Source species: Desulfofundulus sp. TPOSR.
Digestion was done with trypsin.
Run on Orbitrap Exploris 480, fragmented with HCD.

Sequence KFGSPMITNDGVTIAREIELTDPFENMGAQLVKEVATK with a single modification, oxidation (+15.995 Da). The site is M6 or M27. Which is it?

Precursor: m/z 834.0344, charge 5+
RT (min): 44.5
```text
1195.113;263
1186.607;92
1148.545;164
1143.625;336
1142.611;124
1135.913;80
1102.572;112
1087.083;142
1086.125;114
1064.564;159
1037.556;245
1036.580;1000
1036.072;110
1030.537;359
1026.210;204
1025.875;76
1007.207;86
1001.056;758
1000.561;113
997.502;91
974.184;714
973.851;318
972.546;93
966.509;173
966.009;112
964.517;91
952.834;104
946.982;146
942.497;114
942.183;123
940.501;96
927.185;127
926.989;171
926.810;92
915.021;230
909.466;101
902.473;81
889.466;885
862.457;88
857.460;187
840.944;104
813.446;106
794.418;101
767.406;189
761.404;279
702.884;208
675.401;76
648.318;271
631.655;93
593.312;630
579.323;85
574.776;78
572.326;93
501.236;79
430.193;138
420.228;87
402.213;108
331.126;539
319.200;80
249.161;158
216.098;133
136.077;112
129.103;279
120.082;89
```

The modification is placed on M27, which gives KFGSPMITNDGVTIAREIELTDPFENM[Oxidation]GAQLVKEVATK. Looking at y16^3+ at 593.312, y16^2+ at 889.466 and b19^2+ at 1030.537, the match is with M27, not with M6.

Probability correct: 99%
Fragment assignments: {"y16^2+": 889.466, "y26^3+ iso1": 974.184, "y16^3+": 593.312, "int(TND)": 331.126, "b19^2+": 1030.537, "y26^3+": 973.851, "y1-H2O": 129.103, "b7": 761.404, "b6": 648.318, "b22^2+": 1195.113, "y13^2+": 702.884, "y28^3+ iso1": 1026.210, "y14^2+": 767.406, "b18^2+ iso1": 966.509, "b11": 1148.545, "y17^2+": 946.982, "b20^2+": 1087.083, "int(TN)": 216.098, "b18^2+": 966.009, "b4-H2O": 402.213, "y15^2+": 840.944, "b17^2+": 909.466, "y17^3+": 631.655, "b22-NH3^2+": 1186.607, "y18^2+": 997.502, "F immonium": 120.082, "b8": 862.457, "b4": 420.228, "y24^3+": 902.473, "y3": 319.200, "y31^3+": 1135.913, "b11^2+": 574.776, "y28^3+": 1025.875, "y6": 675.401}